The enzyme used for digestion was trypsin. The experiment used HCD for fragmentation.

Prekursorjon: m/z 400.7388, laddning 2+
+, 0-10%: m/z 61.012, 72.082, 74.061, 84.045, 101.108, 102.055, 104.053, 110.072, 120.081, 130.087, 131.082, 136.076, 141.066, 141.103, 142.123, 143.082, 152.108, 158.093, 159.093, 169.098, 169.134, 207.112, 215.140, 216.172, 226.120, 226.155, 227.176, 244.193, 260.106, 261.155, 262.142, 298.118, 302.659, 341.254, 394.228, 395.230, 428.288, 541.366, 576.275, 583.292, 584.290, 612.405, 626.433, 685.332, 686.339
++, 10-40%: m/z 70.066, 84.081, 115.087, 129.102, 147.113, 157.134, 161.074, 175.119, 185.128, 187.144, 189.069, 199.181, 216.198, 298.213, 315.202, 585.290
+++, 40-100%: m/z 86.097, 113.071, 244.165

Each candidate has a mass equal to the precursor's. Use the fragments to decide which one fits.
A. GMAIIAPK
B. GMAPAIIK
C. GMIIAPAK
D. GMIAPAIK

A: GMAIIAPK. For the b and y ions, the match counts are 8 for A, 5 for B, 4 for C and 4 for D.

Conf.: near certain, 99%
Peak assignments: {"imm P": 70.07, "imm K-NH3": 84.08, "imm L/I": 86.10, "imm K": 101.11, "imm M": 104.05, "y1-H2O": 129.10, "y1-NH3": 130.09, "int. AP-CO": 141.10, "y1": 147.11, "int. AI-CO": 157.13, "a2": 161.07, "int. AP": 169.10, "int. AI": 185.13, "b2": 189.07, "int. II-CO": 199.18, "y2-H2O": 226.16, "int. II": 227.18, "y2": 244.17, "b3": 260.11, "int. AII": 298.21, "y3": 315.20, "y4": 428.29, "y5": 541.37, "y6": 612.41}